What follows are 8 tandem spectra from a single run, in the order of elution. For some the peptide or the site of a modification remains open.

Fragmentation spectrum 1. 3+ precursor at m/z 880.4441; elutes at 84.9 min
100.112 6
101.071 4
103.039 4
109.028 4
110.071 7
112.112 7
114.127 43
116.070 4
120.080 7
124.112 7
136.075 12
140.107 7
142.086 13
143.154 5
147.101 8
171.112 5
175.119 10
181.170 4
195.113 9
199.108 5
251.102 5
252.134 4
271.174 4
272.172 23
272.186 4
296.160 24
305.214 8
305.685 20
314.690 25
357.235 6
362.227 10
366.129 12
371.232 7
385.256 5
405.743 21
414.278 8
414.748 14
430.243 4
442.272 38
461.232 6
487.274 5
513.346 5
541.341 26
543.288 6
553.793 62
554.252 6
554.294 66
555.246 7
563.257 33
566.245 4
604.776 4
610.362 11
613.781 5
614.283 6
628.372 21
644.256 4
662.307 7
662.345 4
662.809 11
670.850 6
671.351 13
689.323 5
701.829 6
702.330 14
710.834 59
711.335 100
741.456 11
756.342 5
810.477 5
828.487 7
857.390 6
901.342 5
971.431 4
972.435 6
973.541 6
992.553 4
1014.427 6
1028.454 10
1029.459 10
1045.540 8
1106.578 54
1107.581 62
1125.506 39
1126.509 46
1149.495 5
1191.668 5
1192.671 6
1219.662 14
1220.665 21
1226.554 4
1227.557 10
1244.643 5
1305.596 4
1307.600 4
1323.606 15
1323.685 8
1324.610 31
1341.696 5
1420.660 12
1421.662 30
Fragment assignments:
m/z 101.071: Imm-Q
m/z 110.071: Imm-H
m/z 136.075: Imm-Y
m/z 171.112: PT-28 internal
m/z 175.119: y_1
m/z 195.113: PP internal
m/z 199.108: PT internal
m/z 251.102: SY internal
m/z 271.174: b_2^2
m/z 272.172: y_2
m/z 296.160: PPT internal
m/z 305.214: tag ion
m/z 305.685: b_3-18^2
m/z 314.690: b_3^2
m/z 362.227: b_4-18^2
m/z 366.129: SYD internal
m/z 371.232: b_4^2
m/z 385.256: y_3
m/z 405.743: b_5-18^2
m/z 414.278: a_1
m/z 414.748: b_5^2
m/z 442.272: b_1
m/z 487.274: b_6-18^2
m/z 513.346: a_2
m/z 541.341: b_2
m/z 553.793: b_7^2
m/z 554.252: y_9-18^2
m/z 554.294: b_7^2 13C
m/z 563.257: y_9^2
m/z 604.776: y_10-18^2
m/z 610.362: b_3-18
m/z 613.781: y_10^2
m/z 614.283: y_10^2 13C
m/z 628.372: b_3
m/z 662.307: y_11^2
m/z 662.809: y_11^2 13C
m/z 701.829: y_12-18^2
m/z 710.834: y_12^2
m/z 711.335: y_12^2 13C
m/z 741.456: b_4
m/z 756.342: y_5
m/z 810.477: b_5-18
m/z 828.487: b_5
m/z 857.390: y_6
m/z 971.431: y_7
m/z 973.541: b_6-18
m/z 1028.454: y_8
m/z 1029.459: y_8 13C
m/z 1106.578: b_7
m/z 1107.581: b_7 13C
m/z 1125.506: y_9
m/z 1126.509: y_9 13C
m/z 1191.668: a_8
m/z 1192.671: a_8 13C
m/z 1219.662: b_8
m/z 1220.665: b_8 13C
m/z 1226.554: y_10
m/z 1305.596: y_11-18
m/z 1323.606: y_11
m/z 1420.660: y_12
Putative peptide: (tmtpro)-HVSISYDIPPTPGNTY(ph)QIPR - very high
Mods: a TMTpro tag on the N-terminus and phosphorylation on Y16
Calculated monoisotopic mass: 2638.3117 Da

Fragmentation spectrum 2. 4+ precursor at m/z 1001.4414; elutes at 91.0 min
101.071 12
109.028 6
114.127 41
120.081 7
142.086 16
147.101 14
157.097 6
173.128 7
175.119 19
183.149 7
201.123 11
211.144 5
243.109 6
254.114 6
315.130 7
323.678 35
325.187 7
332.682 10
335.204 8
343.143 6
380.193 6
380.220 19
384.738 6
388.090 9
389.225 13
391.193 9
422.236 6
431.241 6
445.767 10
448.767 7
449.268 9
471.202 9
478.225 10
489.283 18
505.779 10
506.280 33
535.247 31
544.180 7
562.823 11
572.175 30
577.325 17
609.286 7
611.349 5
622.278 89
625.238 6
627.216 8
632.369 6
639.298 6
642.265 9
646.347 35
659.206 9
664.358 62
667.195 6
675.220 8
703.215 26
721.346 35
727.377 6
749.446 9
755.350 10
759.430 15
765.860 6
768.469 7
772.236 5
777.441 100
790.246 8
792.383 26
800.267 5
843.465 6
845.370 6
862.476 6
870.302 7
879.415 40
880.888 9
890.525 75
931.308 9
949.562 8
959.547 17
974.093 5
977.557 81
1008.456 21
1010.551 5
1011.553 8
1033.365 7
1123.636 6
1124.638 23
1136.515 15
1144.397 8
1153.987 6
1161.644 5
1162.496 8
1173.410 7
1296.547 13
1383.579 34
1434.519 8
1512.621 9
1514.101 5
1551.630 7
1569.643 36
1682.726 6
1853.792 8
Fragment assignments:
m/z 101.071: Imm-Q
m/z 173.128: SL-28 internal
m/z 175.119: y_1
m/z 201.123: SL internal
m/z 243.109: NQ internal
m/z 343.143: PMN internal
m/z 388.090: SGY(ph) internal
m/z 391.193: y_3
m/z 449.268: b_2
m/z 471.202: PMNQ internal
m/z 478.225: y_4
m/z 535.247: y_5
m/z 572.175: PSSGY(ph) internal
m/z 577.325: b_3
m/z 622.278: y_6
m/z 642.265: PMNQGN internal
m/z 646.347: b_4-18
m/z 664.358: b_4
m/z 703.215: PSSGY(ph)M internal
m/z 721.346: y_7
m/z 749.446: a_5
m/z 759.430: b_5-18
m/z 777.441: b_5
m/z 792.383: y_8
m/z 879.415: y_9
m/z 890.525: b_6
m/z 949.562: a_7
m/z 959.547: b_7-18
m/z 977.557: b_7
m/z 1008.456: y_10
m/z 1136.515: y_11
m/z 1153.987: y_22-17^2
m/z 1161.644: b_9
m/z 1162.496: y_22^2
m/z 1296.547: y_12
m/z 1383.579: y_13
m/z 1512.621: y_14
m/z 1551.630: y_15-18
m/z 1569.643: y_15
m/z 1682.726: y_16
m/z 1853.792: y_18
Putative peptide: (tmtpro)-GSQSLLSPSSGY(ph)MPMNQGNLGESC(cam)QESAVSGSSER - low or (tmtpro)-GSQSLLSPSS(ph)GYMPMNQGNLGESC(cam)QESAVSGSSER - low
Too few site-determining ions to place the modification firmly.

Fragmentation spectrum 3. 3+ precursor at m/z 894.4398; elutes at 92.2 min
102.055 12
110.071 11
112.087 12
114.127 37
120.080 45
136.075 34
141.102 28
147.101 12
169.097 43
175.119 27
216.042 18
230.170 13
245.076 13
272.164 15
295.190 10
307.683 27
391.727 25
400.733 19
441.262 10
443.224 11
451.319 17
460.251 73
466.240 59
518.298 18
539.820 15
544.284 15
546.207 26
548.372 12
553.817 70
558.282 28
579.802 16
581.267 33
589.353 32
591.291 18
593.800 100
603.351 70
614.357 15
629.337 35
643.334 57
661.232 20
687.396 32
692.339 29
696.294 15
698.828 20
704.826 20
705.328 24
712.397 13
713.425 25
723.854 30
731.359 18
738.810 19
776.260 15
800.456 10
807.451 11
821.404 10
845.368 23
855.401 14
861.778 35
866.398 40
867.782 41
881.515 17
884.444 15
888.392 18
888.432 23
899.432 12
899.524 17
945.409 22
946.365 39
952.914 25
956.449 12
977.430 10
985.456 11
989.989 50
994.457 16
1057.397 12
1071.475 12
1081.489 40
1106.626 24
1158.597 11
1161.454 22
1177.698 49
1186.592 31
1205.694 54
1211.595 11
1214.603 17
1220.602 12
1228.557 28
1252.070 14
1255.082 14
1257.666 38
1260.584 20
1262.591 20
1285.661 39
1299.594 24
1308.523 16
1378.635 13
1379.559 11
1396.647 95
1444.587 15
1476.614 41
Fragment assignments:
m/z 112.087: Imm-R-17
m/z 120.080: Imm-F
m/z 136.075: Imm-Y
m/z 175.119: y_1
m/z 216.042: Imm-Y(ph)
m/z 295.190: b_2^2
m/z 466.240: y_4
m/z 558.282: b_6^2
m/z 581.267: y_5
m/z 593.800: b_7^2
m/z 643.334: b_8^2
m/z 696.294: y_6
m/z 698.828: y_13^2
m/z 861.778: p-98^3
m/z 866.398: y_8
m/z 888.432: p-18^3
m/z 977.430: y_9-17
m/z 994.457: y_9
m/z 1081.489: y_10
m/z 1158.597: a_7
m/z 1186.592: b_7
m/z 1228.557: y_11
m/z 1257.666: a_8
m/z 1285.661: b_8
m/z 1299.594: y_12
m/z 1378.635: y_13-18
m/z 1396.647: y_13
Putative peptide: (tmtpro)-QRPY(ph)SVAVPAFSQGLDDYGAR - very high
Mods: a TMTpro tag on the N-terminus and phosphorylation on Y4
Calculated monoisotopic mass: 2680.2971 Da

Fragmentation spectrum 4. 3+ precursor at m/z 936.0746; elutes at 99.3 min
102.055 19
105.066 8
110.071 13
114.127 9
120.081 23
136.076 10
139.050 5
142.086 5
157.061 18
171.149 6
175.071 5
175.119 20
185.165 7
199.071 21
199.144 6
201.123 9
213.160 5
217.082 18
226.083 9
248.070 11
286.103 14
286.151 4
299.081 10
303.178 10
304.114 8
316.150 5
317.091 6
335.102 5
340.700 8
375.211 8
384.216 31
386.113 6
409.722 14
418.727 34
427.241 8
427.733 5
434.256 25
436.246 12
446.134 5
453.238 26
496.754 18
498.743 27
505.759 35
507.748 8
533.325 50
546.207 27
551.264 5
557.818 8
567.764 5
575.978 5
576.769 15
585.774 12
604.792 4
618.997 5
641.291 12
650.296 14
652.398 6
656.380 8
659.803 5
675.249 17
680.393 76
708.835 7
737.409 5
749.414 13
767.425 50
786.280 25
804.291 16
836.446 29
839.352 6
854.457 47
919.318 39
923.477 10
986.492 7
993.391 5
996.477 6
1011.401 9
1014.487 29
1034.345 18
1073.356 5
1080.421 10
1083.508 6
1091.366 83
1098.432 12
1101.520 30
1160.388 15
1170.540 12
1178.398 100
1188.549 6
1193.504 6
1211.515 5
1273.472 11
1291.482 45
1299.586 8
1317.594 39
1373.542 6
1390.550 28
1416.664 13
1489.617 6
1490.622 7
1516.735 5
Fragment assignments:
m/z 102.055: Imm-E
m/z 120.081: Imm-F
m/z 136.076: Imm-Y
m/z 157.061: SS-18 internal
m/z 171.149: VV-28 internal
m/z 175.071: SS internal
m/z 175.119: y_1
m/z 185.165: VL-28 internal
m/z 199.071: SE-18 internal
m/z 199.144: VV internal
m/z 201.123: LS internal
m/z 213.160: VL internal
m/z 217.082: SE internal
m/z 248.070: SC(cam) internal
m/z 286.103: SSE-18 internal
m/z 286.151: y_2-17
m/z 303.178: y_2
m/z 304.114: SSE internal
m/z 316.150: SEV internal
m/z 317.091: SSC(cam)-18 internal
m/z 335.102: SSC(cam) internal
m/z 434.256: b_1
m/z 533.325: b_2
m/z 546.207: y_3
m/z 652.398: a_3
m/z 675.249: y_4
m/z 680.393: b_3
m/z 749.414: b_4-18
m/z 767.425: b_4
m/z 786.280: y_5-18
m/z 804.291: y_5
m/z 836.446: b_5-18
m/z 854.457: b_5
m/z 919.318: y_6
m/z 986.492: a_6
m/z 996.477: b_6-18
m/z 1011.401: y_17-18^2
m/z 1014.487: b_6
m/z 1034.345: y_7
m/z 1073.356: y_8-18
m/z 1083.508: b_7-18
m/z 1091.366: y_8
m/z 1101.520: b_7
m/z 1160.388: y_9-18
m/z 1170.540: b_8-18
m/z 1178.398: y_9
m/z 1188.549: b_8
m/z 1273.472: y_10-18
m/z 1291.482: y_10
m/z 1299.586: b_9-18
m/z 1317.594: b_9
m/z 1390.550: y_11
m/z 1416.664: b_10
m/z 1489.617: y_12
m/z 1490.622: y_12 13C
Putative peptide: (tmtpro)-EVFSSC(cam)SSEVVLSGDDEEY(ph)QR - very high
Mods: a TMTpro tag on the N-terminus, carbamidomethylation on C6 and phosphorylation on Y19
Calculated monoisotopic mass: 2805.2013 Da

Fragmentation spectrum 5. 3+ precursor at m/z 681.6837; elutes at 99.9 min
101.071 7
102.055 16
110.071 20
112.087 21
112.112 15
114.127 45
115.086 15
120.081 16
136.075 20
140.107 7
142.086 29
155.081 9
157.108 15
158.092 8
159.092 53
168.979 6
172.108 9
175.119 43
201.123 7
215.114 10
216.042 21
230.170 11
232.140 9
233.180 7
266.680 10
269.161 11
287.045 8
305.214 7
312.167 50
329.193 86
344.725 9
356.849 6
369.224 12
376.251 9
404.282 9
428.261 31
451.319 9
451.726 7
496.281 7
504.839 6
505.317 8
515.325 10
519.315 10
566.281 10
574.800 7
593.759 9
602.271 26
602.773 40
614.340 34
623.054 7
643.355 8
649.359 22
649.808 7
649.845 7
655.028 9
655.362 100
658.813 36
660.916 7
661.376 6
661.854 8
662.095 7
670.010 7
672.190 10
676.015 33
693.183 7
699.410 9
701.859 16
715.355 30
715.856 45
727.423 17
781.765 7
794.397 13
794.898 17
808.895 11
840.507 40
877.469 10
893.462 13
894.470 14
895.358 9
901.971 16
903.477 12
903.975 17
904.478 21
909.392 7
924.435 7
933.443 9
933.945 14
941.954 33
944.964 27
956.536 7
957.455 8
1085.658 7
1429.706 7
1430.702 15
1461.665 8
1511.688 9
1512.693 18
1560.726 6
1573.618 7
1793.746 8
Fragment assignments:
m/z 102.055: Imm-E
m/z 112.087: Imm-R-17
m/z 136.075: Imm-Y
m/z 157.108: y_1-18
m/z 158.092: y_1-17
m/z 159.092: Imm-W
m/z 175.119: y_1
m/z 215.114: y_2-17
m/z 216.042: Imm-Y(ph)
m/z 232.140: y_2
m/z 266.680: b_2^2
m/z 305.214: tag ion
m/z 312.167: y_3-17
m/z 329.193: y_3
m/z 376.251: b_1
m/z 428.261: y_4
m/z 515.325: b_2-17
m/z 593.759: b_7-17^2
m/z 602.271: b_7^2
m/z 614.340: y_5
m/z 649.808: b_8-18^2
m/z 658.813: b_8^2
m/z 672.190: PSEY(ph)D internal
m/z 676.015: p-17^3
m/z 699.410: b_4-17
m/z 715.355: b_9^2
m/z 715.856: b_9^2 13C
m/z 727.423: y_6
m/z 840.507: y_7
m/z 1429.706: b_9
m/z 1511.688: y_12
Putative peptide: (tmtpro)-ARPSEY(ph)DLLWVPGR - very high
Mods: a TMTpro tag on the N-terminus and phosphorylation on Y6
Calculated monoisotopic mass: 2042.0311 Da

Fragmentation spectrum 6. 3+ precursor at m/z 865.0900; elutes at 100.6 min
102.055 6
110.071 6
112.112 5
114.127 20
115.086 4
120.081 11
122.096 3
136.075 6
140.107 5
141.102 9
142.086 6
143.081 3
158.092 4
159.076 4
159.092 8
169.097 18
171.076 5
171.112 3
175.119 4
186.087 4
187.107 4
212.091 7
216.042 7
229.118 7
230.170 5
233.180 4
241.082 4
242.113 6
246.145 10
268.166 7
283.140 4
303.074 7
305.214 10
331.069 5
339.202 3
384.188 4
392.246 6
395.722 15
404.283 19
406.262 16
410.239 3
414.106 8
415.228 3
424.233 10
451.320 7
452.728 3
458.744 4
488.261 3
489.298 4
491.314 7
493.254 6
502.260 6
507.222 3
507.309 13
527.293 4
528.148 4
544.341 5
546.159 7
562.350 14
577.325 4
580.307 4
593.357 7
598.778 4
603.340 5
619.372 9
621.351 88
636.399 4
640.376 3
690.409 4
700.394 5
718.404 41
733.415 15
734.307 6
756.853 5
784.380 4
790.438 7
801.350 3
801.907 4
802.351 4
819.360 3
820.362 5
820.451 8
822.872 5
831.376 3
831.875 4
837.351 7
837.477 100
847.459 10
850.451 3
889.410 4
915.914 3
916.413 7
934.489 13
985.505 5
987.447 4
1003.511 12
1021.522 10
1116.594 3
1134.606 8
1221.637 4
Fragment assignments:
m/z 136.075: Imm-Y
m/z 216.042: Imm-Y(ph)
m/z 229.118: y_2-17
m/z 246.145: y_2
m/z 305.214: tag ion
m/z 404.283: b_1
m/z 491.314: b_2
m/z 544.341: b_3-18
m/z 562.350: b_3
m/z 619.372: b_4
m/z 733.415: b_5
m/z 790.438: b_6
m/z 847.459: b_7
m/z 934.489: b_8
m/z 1003.511: b_9-18
m/z 1021.522: b_9
m/z 1116.594: b_10-18
m/z 1134.606: b_10
m/z 1221.637: b_11
Putative peptide: (tmtpro)-VSAGNGGSSLSY(ph)TNPAVAATSANL - moderate or (tmtpro)-VSAGNGGSSLSYTNPAVAAT(ph)SANL - very low or (tmtpro)-VSAGNGGSSLSYTNPAVAATS(ph)ANL - very low or (tmtpro)-VSAGNGGSSLSYT(ph)NPAVAATSANL - very low
Too few site-determining ions to place the modification firmly.

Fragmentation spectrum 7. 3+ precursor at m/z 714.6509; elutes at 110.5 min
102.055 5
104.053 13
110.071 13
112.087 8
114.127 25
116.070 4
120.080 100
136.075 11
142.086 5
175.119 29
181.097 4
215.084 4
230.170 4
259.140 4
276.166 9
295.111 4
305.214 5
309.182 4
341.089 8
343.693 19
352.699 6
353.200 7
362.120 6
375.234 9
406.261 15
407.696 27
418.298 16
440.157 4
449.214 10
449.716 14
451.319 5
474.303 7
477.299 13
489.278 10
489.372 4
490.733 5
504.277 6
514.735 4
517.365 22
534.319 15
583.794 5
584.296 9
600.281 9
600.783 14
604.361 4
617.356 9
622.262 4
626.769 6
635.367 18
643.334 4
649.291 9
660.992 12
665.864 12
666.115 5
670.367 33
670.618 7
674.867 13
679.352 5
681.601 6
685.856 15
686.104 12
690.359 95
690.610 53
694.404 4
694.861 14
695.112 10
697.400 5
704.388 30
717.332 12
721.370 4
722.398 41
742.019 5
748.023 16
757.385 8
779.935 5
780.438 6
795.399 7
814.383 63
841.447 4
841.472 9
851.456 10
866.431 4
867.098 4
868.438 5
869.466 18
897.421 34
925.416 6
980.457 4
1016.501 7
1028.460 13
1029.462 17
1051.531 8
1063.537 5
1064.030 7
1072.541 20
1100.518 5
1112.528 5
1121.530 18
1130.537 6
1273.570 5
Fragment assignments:
m/z 104.053: Imm-M
m/z 112.087: Imm-R-17
m/z 120.080: Imm-F
m/z 136.075: Imm-Y
m/z 175.119: y_1
m/z 259.140: y_2-17
m/z 276.166: y_2
m/z 295.111: FM(ox) internal
m/z 305.214: tag ion
m/z 341.089: PY(ph) internal
m/z 375.234: y_3
m/z 406.261: b_1
m/z 407.696: y_6^2
m/z 440.157: PY(ph)V internal
m/z 449.214: y_7-98^2
m/z 474.303: y_4
m/z 477.299: b_2
m/z 514.735: y_8-98^2
m/z 534.319: b_3
m/z 617.356: b_4-18
m/z 635.367: b_4
m/z 694.404: a_5
m/z 704.388: b_5-18
m/z 717.332: y_5
m/z 722.398: b_5
m/z 814.383: y_6
m/z 841.472: a_6
m/z 851.456: b_6-18
m/z 869.466: b_6
m/z 897.421: y_7-98
m/z 1016.501: b_7
m/z 1028.460: y_8-98
Putative peptide: (tmtpro)-TAGTSFM(ox)MT(ph)PY(ph)VVTR - very high
Mods: a TMTpro tag on the N-terminus, oxidation on M7, phosphorylation on T9 and phosphorylation on Y11
Calculated monoisotopic mass: 2140.9300 Da

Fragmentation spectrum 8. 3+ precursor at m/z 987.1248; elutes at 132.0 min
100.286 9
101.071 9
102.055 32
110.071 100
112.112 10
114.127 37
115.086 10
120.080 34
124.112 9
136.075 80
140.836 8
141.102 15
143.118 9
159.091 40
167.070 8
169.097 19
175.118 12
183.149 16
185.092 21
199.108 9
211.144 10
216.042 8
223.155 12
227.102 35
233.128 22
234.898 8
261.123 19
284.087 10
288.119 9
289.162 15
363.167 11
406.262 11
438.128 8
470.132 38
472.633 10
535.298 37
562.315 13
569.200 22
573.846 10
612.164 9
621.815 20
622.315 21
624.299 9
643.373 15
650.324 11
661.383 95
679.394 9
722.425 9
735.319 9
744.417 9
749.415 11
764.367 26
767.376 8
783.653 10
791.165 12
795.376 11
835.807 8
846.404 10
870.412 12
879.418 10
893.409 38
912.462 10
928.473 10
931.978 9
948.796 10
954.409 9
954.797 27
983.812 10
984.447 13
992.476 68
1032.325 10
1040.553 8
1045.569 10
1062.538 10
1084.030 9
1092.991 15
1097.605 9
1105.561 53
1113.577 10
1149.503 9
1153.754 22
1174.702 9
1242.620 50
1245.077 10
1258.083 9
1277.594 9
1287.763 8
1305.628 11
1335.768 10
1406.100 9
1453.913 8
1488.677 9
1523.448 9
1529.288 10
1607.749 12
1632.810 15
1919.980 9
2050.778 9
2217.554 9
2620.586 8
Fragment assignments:
m/z 102.055: Imm-E
m/z 110.071: Imm-H
m/z 120.080: Imm-F
m/z 136.075: Imm-Y
m/z 175.118: y_1
m/z 216.042: Imm-Y(ph)
m/z 289.162: y_3
m/z 406.262: b_1
m/z 470.132: PEY(ph) internal
m/z 535.298: y_5
m/z 562.315: b_3-18
m/z 569.200: VPEY(ph) internal
m/z 621.815: y_11^2
m/z 622.315: y_11^2 13C
m/z 650.324: y_6
m/z 661.383: b_4-18
m/z 679.394: b_4
m/z 764.367: y_7
m/z 893.409: y_8
m/z 984.447: b_13^2
m/z 992.476: y_9
m/z 1105.561: y_10
m/z 1242.620: y_11
Putative peptide: (tmtpro)-TSSVPEY(ph)VY(ph)NLHLVENDFVGGR - low or (tmtpro)-TSS(ph)VPEY(ph)VYNLHLVENDFVGGR - very low or (tmtpro)-TS(ph)SVPEY(ph)VYNLHLVENDFVGGR - very low
Too few site-determining ions to place the modification firmly.

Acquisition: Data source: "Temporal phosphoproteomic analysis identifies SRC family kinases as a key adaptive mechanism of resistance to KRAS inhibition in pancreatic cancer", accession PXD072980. Sampled organism(s): Homo sapiens. Tryptic peptides TMT-labelled and pooled; phosphotyrosine immunoprecipitation (4G10, PT66) then Fe-NTA cleanup; C18 capillary nanoLC, DDA on Orbitrap Exploris 480; crude total peptides run on Q Exactive Plus for channel normalisation. Sample details: strain: Panc 04.03; material: pancreatic cancer cells. Digestion: trypsin. The peptide ions were fragmented by HCD; the mass spectrometer was Orbitrap Exploris 480.